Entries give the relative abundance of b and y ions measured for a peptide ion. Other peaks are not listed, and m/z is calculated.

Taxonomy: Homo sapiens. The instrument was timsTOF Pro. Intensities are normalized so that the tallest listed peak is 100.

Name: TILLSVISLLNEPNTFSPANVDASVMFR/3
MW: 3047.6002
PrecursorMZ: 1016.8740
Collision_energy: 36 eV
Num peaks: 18
328.223 32 b3+
603.800 100 y11++
627.408 87 b6+
647.316 83 y12++
740.492 54 b7+
825.392 54 y7+
827.524 57 b8+
876.922 54 y16++
924.461 49 y8+
941.444 59 y17++
998.465 38 y18++
1038.504 17 y9+
1053.692 39 b10+
1055.007 36 y19++
1111.549 34 y20++
1155.065 52 y21++
1206.594 37 y11+
1293.626 5 y12+

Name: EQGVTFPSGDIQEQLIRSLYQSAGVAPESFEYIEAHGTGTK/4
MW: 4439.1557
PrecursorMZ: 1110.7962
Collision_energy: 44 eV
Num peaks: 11
414.198 39 b4+
463.251 40 y5+
515.246 45 b5+
662.314 66 b6+
671.347 31 y7+
720.344 100 y13++
800.390 43 y8+
833.391 61 y15++
1025.990 29 y20++
1050.042 49 b19++
1352.682 99 b25++

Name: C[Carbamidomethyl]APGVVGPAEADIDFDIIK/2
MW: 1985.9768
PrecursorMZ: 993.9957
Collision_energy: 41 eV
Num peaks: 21
260.197 8 y2+
329.128 14 b3+
373.281 66 y3+
386.149 59 b4+
485.218 99 b5+
488.308 37 y4+
584.286 52 b6+
635.376 29 y5+
641.308 100 b7+
738.360 31 b8+
750.403 18 y6+
809.397 23 b9+
863.487 12 y7+
938.440 16 b10+
978.514 22 y8+
1049.551 20 y9+
1124.504 15 b12+
1178.594 21 y10+
1237.588 11 b13+
1346.684 22 y12+
1403.705 4 y13+

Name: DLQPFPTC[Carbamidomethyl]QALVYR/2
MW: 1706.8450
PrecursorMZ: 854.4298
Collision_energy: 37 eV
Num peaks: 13
229.118 34 b2+
338.182 29 y2+
357.177 40 b3+
437.251 100 y3+
454.230 45 b4+
550.335 33 y4+
601.298 63 b5+
621.372 8 y5+
749.430 53 y6+
909.461 8 y7+
1107.562 61 y9+
1254.630 14 y10+
1351.683 27 y11+

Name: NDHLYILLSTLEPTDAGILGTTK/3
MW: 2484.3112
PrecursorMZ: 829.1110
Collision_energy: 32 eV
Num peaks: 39
248.160 18 y2+
349.208 18 y3+
367.136 18 b3+
406.230 36 y4+
435.229 32 b7++
480.220 21 b4+
491.771 24 b8++
519.314 26 y5+
535.287 25 b9++
537.295 100 y11++
585.811 33 b10++
601.817 30 y12++
632.398 13 y6+
642.353 22 b11++
643.283 7 b5+
658.359 35 y13++
689.419 21 y7+
706.875 27 b12++
708.883 20 y14++
752.399 22 y15++
756.367 68 b6+
760.456 12 y8+
808.941 23 y16++
863.438 16 b15++
869.452 54 b7+
875.483 18 y9+
898.957 23 b16++
927.468 16 b17++
976.531 29 y10+
982.536 24 b8+
984.010 32 b18++
1040.552 13 b19++
1069.568 10 b9+
1073.584 100 y11+
1170.615 7 b10+
1202.626 17 y12+
1283.699 29 b11+
1315.710 17 y13+
1412.742 16 b12+